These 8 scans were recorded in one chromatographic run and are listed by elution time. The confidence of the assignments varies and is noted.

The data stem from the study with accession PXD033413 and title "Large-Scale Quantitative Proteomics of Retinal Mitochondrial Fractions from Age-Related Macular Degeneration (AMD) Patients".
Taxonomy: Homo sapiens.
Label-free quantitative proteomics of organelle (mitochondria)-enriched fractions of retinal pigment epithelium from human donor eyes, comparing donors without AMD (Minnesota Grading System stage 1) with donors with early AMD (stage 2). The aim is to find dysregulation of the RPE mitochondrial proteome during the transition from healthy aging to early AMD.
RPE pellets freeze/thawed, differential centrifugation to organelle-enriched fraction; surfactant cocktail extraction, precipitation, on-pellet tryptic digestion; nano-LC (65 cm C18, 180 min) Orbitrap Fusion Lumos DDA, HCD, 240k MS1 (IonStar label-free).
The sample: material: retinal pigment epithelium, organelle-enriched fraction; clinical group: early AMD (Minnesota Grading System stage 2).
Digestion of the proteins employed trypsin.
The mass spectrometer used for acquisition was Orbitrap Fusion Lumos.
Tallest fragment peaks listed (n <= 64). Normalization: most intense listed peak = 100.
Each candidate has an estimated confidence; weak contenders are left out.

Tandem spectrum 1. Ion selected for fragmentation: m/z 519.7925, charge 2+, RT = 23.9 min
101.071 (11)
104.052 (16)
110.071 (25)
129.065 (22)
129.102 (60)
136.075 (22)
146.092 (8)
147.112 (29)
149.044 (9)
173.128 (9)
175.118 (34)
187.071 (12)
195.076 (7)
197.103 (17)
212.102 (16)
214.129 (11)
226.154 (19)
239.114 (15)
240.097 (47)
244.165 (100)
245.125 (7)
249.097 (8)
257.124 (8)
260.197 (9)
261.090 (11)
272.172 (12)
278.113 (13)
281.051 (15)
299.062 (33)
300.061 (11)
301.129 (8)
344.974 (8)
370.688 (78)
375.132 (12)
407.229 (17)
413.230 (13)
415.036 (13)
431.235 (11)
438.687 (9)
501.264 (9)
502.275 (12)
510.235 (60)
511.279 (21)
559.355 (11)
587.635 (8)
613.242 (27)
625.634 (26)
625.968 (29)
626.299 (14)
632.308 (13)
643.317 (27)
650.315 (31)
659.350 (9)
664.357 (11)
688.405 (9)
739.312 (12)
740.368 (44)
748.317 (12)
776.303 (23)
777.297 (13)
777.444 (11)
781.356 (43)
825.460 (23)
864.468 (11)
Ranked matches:
  GRHEALLSR (0.99)
PTMs: none
Calculated mass: 1037.5730 Da
Cleavages seen: 6 of 8
Identified fragments: 175.118: y1 +R, 559.355: y5, 688.405: y6 +E, 825.460: y7 +H, 413.230: y7(2+), 214.129: b2 +GR, 664.357: b6, 777.444: b7 +L, 864.468: b8 +S, 245.125: y2-NH3, 197.103: b2-NH3, 511.279: precursor-NH3(2+), 110.071: imm H

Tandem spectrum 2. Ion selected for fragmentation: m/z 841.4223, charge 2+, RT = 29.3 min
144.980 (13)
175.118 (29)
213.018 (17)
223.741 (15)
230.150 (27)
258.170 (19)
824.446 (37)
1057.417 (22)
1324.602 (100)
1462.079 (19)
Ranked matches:
  TKKPGISDVTDYSDR (0.60)
Identified fragments: 175.118: y1 +R, 1324.602: y12, 230.150: b2 +TK

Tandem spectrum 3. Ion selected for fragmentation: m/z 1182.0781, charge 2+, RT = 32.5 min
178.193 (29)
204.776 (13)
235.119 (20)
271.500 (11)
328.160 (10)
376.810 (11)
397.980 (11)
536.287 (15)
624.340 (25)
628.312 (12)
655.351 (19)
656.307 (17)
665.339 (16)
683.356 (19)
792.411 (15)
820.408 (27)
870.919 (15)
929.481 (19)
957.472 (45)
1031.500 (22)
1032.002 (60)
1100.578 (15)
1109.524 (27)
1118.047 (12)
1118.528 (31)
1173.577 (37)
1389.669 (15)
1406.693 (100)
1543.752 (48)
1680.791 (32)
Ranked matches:
  TSLPHFHHPETSRPDSNIYK (0.90)
PTMs: none
Calculated mass: 2362.1454 Da
Cleavages seen: 6 of 19
Identified fragments: 624.340: y5, 1406.693: y12, 1543.752: y13 +H, 1680.791: y14 +H, 1031.500: y17(2+) +PHF, 536.287: b5, 683.356: b6 +F, 820.408: b7 +H, 957.472: b8 +H, 1389.669: y12-NH3, 665.339: b6-H2O, 792.411: a7, 929.481: a8, 1173.577: precursor-NH3(2+), 235.119: PH internal, 656.307: PHFHH internal

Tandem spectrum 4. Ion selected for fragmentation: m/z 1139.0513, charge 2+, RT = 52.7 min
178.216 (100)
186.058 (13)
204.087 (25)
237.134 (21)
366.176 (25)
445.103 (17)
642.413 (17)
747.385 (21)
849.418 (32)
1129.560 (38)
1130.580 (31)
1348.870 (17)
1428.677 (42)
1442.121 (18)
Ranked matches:
  VHELQGNAPSDPDAVSAEEALK (0.60)
Identified fragments: 747.385: y7, 1129.560: y11, 1428.677: y14 +PSD, 237.134: b2 +VH, 366.176: b3 +E, 849.418: b8

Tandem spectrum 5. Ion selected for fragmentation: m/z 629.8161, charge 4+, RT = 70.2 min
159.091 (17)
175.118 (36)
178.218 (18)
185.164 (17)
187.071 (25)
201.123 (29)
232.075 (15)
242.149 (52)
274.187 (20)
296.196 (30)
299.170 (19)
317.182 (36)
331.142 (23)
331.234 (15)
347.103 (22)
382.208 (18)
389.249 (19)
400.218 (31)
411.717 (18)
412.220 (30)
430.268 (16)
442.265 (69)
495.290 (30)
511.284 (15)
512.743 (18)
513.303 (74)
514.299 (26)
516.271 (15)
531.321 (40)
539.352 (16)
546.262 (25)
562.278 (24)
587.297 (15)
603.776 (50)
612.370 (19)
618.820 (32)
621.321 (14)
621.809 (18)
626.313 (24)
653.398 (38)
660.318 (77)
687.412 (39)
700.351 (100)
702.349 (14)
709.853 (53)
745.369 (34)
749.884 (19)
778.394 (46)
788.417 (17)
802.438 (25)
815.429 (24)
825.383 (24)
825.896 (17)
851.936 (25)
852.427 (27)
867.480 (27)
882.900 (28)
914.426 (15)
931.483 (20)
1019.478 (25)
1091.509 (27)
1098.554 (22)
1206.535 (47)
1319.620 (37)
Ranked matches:
  KIPSLNVDC(+57.02)AVLDC(+57.02)EDGVAANKK (0.99)
PTMs: carbamidomethylation on C9 and carbamidomethylation on C14
Calculated mass: 2515.2411 Da
Cleavages seen: 14 of 22
Identified fragments: 389.249: y3 +NKK, 531.321: y5 +AA, 687.412: y7 +GV, 802.438: y8 +D, 931.483: y9 +E, 1091.509: y10 +C(+57.02), 546.262: y10(2+), 1206.535: y11 +D, 603.776: y11(2+), 1319.620: y12 +L, 660.318: y12(2+), 709.853: y13(2+) +V, 745.369: y14(2+) +A, 825.383: y15(2+) +C(+57.02), 882.900: y16(2+) +D, 539.352: b5, 653.398: b6 +N, 867.480: b8 +VD, 1098.554: b10 +C(+57.02)A, 514.299: y5-NH3, 242.149: VAA internal, 299.170: GVAA internal, 331.142: C(+57.02)AV internal, 347.103: DC(+57.02)A internal, 412.220: PSLN internal, 511.284: PSLNV internal, 626.313: PSLNVD internal

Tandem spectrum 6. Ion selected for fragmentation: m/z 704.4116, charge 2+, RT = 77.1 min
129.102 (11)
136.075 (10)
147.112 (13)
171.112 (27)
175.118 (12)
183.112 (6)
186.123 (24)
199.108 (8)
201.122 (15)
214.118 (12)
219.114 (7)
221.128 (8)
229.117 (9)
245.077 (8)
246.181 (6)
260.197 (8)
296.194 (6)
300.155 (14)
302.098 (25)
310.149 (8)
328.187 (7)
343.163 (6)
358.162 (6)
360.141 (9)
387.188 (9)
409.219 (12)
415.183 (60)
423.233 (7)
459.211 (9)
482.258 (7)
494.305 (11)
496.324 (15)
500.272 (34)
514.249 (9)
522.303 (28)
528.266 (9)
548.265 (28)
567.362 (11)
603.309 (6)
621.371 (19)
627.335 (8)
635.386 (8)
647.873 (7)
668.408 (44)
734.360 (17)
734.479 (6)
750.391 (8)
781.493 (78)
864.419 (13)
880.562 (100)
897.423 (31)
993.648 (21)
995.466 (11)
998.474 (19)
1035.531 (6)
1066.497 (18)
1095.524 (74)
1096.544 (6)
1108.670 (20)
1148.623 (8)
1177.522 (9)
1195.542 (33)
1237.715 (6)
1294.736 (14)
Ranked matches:
  LGEDIVITAHVLK (0.99)
PTMs: none
Calculated mass: 1406.8133 Da
Cleavages seen: 11 of 12
Identified fragments: 147.112: y1 +K, 260.197: y2 +L, 496.324: y4 +HV, 567.362: y5 +A, 668.408: y6 +T, 781.493: y7 +I, 880.562: y8 +V, 993.648: y9 +I, 1108.670: y10 +D, 1237.715: y11 +E, 1294.736: y12 +G, 647.873: y12(2+), 171.112: b2 +LG, 300.155: b3 +E, 415.183: b4 +D, 528.266: b5 +I, 627.335: b6 +V, 1148.623: b11, 129.102: y1-H2O, 387.188: a4, 500.272: a5, 201.122: DI-CO internal, 229.117: DI internal, 245.077: ED internal, 302.098: GED internal, 310.149: TAH internal, 328.187: DIV internal, 358.162: EDI internal, 409.219: TAHV internal, 423.233: ITAH internal

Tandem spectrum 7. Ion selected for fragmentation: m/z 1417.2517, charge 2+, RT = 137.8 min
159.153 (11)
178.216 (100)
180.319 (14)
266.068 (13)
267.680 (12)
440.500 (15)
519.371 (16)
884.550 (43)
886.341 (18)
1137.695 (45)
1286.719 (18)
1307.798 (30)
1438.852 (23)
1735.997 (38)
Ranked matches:
  IVGYFVSGC(+57.02)DPSIMGIGPVPAISGALKK (0.60)
Identified fragments: 884.550: y9, 1137.695: y12 +GPV, 1307.798: y14 +GI, 1735.997: y18

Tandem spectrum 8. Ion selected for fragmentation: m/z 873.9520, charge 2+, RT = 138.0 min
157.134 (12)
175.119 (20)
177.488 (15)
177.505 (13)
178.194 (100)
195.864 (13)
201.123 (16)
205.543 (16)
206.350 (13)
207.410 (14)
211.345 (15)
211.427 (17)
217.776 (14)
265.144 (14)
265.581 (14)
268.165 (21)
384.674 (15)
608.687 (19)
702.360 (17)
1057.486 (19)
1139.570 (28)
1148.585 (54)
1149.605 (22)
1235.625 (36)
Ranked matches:
  GPLMLSPSSLFSAFHR (0.90)
PTMs: none
Calculated mass: 1745.8923 Da
Cleavages seen: 4 of 15
Identified fragments: 175.119: y1 +R, 1148.585: y10, 1235.625: y11 +S, 268.165: b3 +GPL